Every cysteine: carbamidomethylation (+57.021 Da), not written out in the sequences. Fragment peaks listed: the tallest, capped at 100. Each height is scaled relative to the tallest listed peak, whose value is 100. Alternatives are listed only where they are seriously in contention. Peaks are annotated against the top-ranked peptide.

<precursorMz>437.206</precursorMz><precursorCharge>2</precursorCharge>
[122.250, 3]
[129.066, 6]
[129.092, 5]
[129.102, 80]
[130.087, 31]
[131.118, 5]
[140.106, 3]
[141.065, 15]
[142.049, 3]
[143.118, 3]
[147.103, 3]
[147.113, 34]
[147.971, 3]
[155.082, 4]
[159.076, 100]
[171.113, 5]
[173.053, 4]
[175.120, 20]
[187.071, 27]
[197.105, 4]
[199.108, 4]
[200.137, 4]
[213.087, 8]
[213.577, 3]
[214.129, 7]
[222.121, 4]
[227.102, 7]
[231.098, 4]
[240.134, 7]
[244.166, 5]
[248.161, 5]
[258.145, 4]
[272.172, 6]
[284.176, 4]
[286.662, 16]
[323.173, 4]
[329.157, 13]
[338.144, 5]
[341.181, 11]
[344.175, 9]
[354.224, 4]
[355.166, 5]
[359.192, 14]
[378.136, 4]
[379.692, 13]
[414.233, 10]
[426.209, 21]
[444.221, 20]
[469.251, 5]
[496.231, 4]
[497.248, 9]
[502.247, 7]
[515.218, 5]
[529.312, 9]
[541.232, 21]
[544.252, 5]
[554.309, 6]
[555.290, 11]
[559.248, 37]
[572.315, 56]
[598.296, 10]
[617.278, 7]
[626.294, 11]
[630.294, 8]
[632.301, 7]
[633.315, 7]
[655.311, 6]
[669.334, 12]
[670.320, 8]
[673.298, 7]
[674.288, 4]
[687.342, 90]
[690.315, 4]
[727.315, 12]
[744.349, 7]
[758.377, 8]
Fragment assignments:
m/z 147.113: y1 +K
m/z 359.192: y3 +PD
m/z 572.315: y5 +GR
m/z 286.662: y5++
m/z 687.342: y6 +D
m/z 344.175: y6++
m/z 758.377: y7 +A
m/z 379.692: y7++
m/z 187.071: b2 +DA
m/z 515.218: b5 +DGR
m/z 129.102: y1-H2O
m/z 130.087: y1-NH3
m/z 341.181: y3-H2O
m/z 554.309: y5-H2O
m/z 555.290: y5-NH3
m/z 669.334: y6-H2O
m/z 670.320: y6-NH3
m/z 159.076: a2
m/z 213.087: int. PD
m/z 214.129: int. GR
m/z 329.157: int. DGR
m/z 426.209: int. DGRP
Matches:
1. DADGRPDK: 98%
Chemical formula: C34H56N12O15
Theoretical neutral mass: 872.3988 Da
Intensity explained: 60%
Neutral mass: 872.397 Da

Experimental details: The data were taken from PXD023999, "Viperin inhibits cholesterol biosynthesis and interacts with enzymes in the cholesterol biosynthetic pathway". The sample material stems from Homo sapiens. The digest was prepared with trypsin. Mass spectrometer Orbitrap Fusion, fragmentation HCD.